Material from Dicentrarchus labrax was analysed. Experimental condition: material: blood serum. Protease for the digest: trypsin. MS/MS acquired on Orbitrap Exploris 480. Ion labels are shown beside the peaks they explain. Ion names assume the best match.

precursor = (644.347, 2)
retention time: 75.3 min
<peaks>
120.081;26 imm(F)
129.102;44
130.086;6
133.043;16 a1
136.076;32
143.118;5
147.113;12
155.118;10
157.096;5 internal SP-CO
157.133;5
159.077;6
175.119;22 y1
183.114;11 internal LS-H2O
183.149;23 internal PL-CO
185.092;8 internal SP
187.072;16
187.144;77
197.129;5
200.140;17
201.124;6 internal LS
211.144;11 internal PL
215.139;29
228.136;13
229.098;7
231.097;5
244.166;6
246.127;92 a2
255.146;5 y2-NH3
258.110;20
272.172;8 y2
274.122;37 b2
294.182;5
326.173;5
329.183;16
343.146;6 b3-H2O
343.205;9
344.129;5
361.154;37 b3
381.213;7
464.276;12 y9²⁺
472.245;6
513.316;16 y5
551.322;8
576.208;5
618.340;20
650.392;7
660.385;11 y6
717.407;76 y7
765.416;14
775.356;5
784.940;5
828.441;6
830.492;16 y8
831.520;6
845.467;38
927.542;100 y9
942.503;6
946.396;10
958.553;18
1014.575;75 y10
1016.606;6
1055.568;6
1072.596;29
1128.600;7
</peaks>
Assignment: C[+57.0215]LSPLGFGLAPR (very strong)
Monoisotopic mass: 1286.6805 Da
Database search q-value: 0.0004
Precursor neutral mass: 1286.679 Da
Order not fixed by the main ion series: C1-L2, G8-A10